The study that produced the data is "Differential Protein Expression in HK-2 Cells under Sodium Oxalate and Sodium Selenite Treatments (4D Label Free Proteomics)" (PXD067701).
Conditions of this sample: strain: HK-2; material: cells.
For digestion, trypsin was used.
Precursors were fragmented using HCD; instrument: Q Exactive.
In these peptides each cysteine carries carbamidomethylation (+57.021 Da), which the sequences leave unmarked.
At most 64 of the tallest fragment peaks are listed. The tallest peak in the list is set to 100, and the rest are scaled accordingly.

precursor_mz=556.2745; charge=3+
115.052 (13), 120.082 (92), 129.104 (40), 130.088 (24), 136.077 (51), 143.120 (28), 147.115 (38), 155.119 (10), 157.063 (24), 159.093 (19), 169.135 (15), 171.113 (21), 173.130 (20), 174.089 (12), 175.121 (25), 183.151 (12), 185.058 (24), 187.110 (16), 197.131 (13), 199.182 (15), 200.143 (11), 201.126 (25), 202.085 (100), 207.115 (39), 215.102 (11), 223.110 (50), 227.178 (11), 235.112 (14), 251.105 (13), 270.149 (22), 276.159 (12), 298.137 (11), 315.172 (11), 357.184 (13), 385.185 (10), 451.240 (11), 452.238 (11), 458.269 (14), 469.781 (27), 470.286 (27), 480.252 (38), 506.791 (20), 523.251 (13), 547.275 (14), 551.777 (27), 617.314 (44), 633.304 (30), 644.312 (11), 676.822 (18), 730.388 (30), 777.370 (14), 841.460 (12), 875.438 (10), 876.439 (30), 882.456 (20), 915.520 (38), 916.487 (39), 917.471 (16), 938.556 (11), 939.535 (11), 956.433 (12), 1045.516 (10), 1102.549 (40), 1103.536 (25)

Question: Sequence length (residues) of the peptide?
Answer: The peptide is 14 residues long.

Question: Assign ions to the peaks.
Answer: 120.082 immonium F, 129.104 y1-18, 130.088 y1-17, 136.077 immonium Y, 147.115 y1, 159.093 immonium W, 173.130 int. LS-28, 174.089 a2, 185.058 b2-17, 201.126 int. LS, 202.085 b2, 223.110 int. SY-28, 251.105 int. SY, 276.159 y2, 298.137 b3-17, 315.172 b3, 357.184 y6-17^2, 480.252 y4, 551.777 y9^2, 617.314 y5, 633.304 y10^2, 676.822 y11^2, 730.388 y6, 916.487 y7, 1045.516 y8, 1102.549 y9

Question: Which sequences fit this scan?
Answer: SNLSYGEWLHGFEK [99%]

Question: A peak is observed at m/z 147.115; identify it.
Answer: m/z 147.115 corresponds to y1, i.e. the last residue (K), charge 1+.

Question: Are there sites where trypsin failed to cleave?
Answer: No site was missed.

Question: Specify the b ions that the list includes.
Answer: b2 and b3.